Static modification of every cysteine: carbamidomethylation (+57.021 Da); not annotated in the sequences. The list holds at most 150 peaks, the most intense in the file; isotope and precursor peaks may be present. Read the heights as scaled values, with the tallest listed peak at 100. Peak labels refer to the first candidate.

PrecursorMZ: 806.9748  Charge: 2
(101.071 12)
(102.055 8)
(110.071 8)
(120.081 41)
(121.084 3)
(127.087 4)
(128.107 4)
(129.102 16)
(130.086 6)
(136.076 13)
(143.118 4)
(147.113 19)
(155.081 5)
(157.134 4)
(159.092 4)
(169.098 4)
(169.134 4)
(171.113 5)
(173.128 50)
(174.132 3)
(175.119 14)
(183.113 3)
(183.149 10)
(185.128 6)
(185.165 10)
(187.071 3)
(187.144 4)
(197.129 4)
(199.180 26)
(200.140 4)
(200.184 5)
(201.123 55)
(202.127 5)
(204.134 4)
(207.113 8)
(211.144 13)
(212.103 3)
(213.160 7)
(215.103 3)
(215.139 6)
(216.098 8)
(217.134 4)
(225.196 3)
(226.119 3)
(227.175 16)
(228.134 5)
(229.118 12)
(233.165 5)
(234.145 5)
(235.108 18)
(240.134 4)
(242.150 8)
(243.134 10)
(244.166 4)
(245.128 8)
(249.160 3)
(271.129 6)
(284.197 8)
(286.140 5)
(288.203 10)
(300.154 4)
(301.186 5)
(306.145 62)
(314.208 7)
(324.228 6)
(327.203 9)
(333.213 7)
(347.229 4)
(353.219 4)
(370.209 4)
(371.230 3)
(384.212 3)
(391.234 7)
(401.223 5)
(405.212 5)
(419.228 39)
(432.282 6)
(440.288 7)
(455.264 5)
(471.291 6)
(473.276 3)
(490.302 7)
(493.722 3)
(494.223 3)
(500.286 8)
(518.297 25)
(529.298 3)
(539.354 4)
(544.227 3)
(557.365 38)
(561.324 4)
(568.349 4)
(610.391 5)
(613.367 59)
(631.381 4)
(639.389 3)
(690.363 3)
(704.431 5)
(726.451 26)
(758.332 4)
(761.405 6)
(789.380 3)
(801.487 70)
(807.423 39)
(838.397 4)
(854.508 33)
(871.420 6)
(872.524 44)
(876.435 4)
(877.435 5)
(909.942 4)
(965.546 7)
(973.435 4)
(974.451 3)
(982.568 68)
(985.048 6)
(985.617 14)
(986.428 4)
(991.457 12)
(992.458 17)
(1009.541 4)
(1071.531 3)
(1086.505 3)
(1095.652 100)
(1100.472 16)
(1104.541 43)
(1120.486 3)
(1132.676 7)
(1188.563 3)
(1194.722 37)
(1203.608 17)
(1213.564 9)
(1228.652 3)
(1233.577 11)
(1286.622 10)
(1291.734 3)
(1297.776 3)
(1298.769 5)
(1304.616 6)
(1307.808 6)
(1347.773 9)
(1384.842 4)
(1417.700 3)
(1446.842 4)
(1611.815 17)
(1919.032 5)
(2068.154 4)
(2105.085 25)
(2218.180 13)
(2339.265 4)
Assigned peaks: y1 +R (175.12), y2 +L (288.20), y5 +PVE (613.37), y6 +L (726.45), y7 +Q (854.51), y8 +Q (982.57), y9 +I (1095.65), y10 +V (1194.72), y11 +L (1307.81), b2 +SF (235.11), b3 +A (306.15), b4 +L (419.23), b5 +V (518.30), b6 +I (631.38), y8-NH3 (965.55), b5-H2O (500.29), a2 (207.11), a4 (391.23), a5 (490.30), internal-ALV (284.20), internal-IQQ (370.21), Q immonium (101.07), E immonium (102.06), F immonium (120.08), F immonium isotope (121.08)
Sequences that fit:
  SFALVIQQLPVELR	almost certain
Molecular formula: C75H125N19O20; Precursor mass error: +0.1 ppm; Matched intensity: 36%; Bond coverage: 10 of 13; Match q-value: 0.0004; Observed mass: 1611.935 Da

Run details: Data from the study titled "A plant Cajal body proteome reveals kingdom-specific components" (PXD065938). Taxon: Nicotiana benthamiana. The study isolates plant Cajal bodies from Nicotiana benthamiana leaves by fluorescence-activated nuclei and particle sorting of coilin-GFP-labelled particles and profiles them by label-free proteomics against nuclear input and negative-control samples. TurboID proximity labelling with Cajal body proteins as baits, against free TurboID, complements the isolated proteome. The deposited runs are search-engine peak list partitions, each pooling spectra from all samples of one experiment. The sample: material: leaf nuclear fractions and isolated Cajal bodies; extract: fluorescence-activated sorted nuclei and particles, crosslink reversed; method: label-free, Orbitrap Exploris 480, top20 HCD; pooled peak list. Digestion: trypsin. Where isotope peaks gave a fragment's charge, it was converted to its singly charged m/z.